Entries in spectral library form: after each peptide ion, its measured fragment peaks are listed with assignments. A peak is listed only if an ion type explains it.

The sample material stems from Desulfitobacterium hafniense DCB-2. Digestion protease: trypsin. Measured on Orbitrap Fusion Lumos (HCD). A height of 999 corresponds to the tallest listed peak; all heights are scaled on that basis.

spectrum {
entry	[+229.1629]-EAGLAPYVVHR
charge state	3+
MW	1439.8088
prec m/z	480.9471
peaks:
110.07 (79) "imm H";
136.08 (47) "imm Y";
141.10 (17) "int(AP-CO)";
158.09 (29) "y1-NH3";
169.10 (13) "int(AP)";
175.12 (266) "y1";
209.14 (13) "int(VH-CO)";
230.17 (53) "whole tag";
233.13 (269) "int(PY-CO)";
235.15 (24) "int(YV-CO)";
237.14 (51) "int(VH)";
261.13 (164) "int(PY)";
263.14 (18) "int(YV)";
294.17 (12) "y2-H2O";
295.15 (134) "y2-NH3";
312.18 (116) "y2";
331.22 (42) "a1";
336.21 (29) "int(VVH)";
337.20 (10) "y5++";
359.22 (110) "b1";
360.19 (86) "int(PYV)";
385.72 (63) "y6++";
394.22 (51) "y3-NH3";
402.26 (32) "a2";
411.25 (251) "y3";
430.25 (139) "b2";
459.26 (12) "int(PYVV)";
459.28 (35) "a3";
487.28 (999) "b3";
493.29 (31) "y4-NH3";
510.32 (440) "y4";
572.37 (414) "a4";
596.32 (23) "int(PYVVH)";
600.36 (830) "b4";
643.40 (67) "a5";
656.36 (29) "y5-NH3";
671.40 (441) "b5";
673.38 (457) "y5";
753.41 (40) "y6-NH3";
770.44 (449) "y6";
841.47 (28) "y7";
903.52 (15) "a7";
931.52 (27) "b7"
}
Estimated probability: 0.99

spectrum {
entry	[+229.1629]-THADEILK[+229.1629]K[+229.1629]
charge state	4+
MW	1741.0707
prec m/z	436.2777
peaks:
110.07 (803) "imm H";
187.07 (114) "int(AD)";
230.17 (916) "whole tag";
234.64 (781) "b2++";
245.08 (121) "int(DE)";
270.16 (118) "b3++";
303.22 (184) "a1";
316.12 (71) "int(ADE)";
327.68 (999) "b4++";
331.22 (621) "b1";
367.27 (393) "y2++";
376.28 (613) "y1";
392.20 (314) "b5++";
423.82 (844) "y3++";
440.28 (291) "a2";
450.27 (103) "b2-H2O";
468.28 (908) "b2";
471.35 (79) "int(LK[+229.1629])";
480.36 (422) "y4++";
535.87 (146) "y5-H2O++";
539.32 (83) "b3";
544.88 (389) "y5++";
602.39 (428) "y6++";
637.91 (152) "y7++";
654.34 (303) "b4";
755.39 (101) "a5";
783.39 (252) "b5"
}
Estimated probability: 0.99

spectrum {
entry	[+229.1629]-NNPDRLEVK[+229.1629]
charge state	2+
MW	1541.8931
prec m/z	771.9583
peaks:
230.17 (999) "whole tag";
316.22 (133) "a1";
344.22 (430) "b1";
376.28 (416) "y1";
430.26 (252) "a2";
437.29 (255) "y5++";
458.26 (500) "b2";
475.35 (310) "y2";
534.79 (88) "b7++";
543.33 (110) "y7++";
555.31 (101) "b3";
586.38 (74) "y3-H2O";
591.84 (75) "y8-NH3++";
604.39 (212) "y3";
670.34 (503) "b4";
717.47 (168) "y4";
762.95 (65) "precursor-H2O++";
763.45 (663) "precursor-NH3++";
809.42 (212) "b5-NH3";
826.44 (151) "b5";
856.55 (177) "y5-NH3";
873.58 (257) "y5";
922.50 (142) "b6-NH3";
1040.57 (226) "a7";
1051.54 (305) "b7-NH3";
1068.57 (321) "b7";
1068.64 (98) "y7-NH3";
1085.66 (165) "y7";
1139.65 (90) "a8";
1150.61 (93) "b8-NH3";
1167.64 (129) "b8";
1182.68 (84) "y8-NH3"
}
Estimated probability: 0.99